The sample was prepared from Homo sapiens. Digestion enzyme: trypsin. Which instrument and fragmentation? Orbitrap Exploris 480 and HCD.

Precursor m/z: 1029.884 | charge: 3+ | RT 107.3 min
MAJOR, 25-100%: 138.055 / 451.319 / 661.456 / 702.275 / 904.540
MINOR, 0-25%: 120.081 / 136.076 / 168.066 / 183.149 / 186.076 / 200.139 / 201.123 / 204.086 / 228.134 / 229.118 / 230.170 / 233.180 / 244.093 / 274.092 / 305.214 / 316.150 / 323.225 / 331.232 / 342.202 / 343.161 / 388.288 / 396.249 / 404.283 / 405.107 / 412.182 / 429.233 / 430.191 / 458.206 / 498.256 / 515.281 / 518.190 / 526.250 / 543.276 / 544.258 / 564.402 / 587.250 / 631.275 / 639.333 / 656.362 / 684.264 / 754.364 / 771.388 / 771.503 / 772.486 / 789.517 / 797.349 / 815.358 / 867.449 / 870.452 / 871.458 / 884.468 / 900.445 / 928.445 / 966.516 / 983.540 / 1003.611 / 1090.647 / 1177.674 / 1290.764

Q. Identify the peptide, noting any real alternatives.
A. NLSDLIDLVPSLC(cam)EDLLSSVDQPLK(tmtpro)
Posterior probability: 0.99

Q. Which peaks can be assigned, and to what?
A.
661.456  y3
451.319  y1
702.275  int. PSLC(cam)ED
904.540  y5
772.486  y4-NH3
430.191  b4
228.134  b2
564.402  y2
405.107  int. C(cam)ED
1177.674  y8
305.214  intact tag
771.388  b7
543.276  b5
200.139  a2
342.202  int. DLI
1090.647  y7
884.468  b8
789.517  y4
526.250  b5-NH3
983.540  b9
656.362  b6
518.190  int. LC(cam)ED
515.281  a5
587.250  int. PSLC(cam)E
867.449  b8-NH3
229.118  int. DL
331.232  y3++
316.150  int. LSD
458.206  int. PSLC(cam)
201.123  int. LS
771.503  y4-H2O
343.161  int. VDQ
1290.764  y9
639.333  b6-NH3
244.093  int. DQ
1003.611  y6
412.182  b4-H2O
754.364  b7-NH3
429.233  int. LSDL
966.516  b9-NH3

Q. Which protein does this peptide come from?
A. F-actin-capping protein subunit beta (CAPZB, P47756), residues 24 to 48.

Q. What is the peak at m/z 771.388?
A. The signal at m/z 771.388 corresponds to b7, namely the first 7 residues (NLSDLID), charge 1+.

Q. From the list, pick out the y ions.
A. y1, y2, y3, y4, y5, y6, y7, y8 and y9.

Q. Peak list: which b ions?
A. b2, b4, b5, b6, b7, b8 and b9.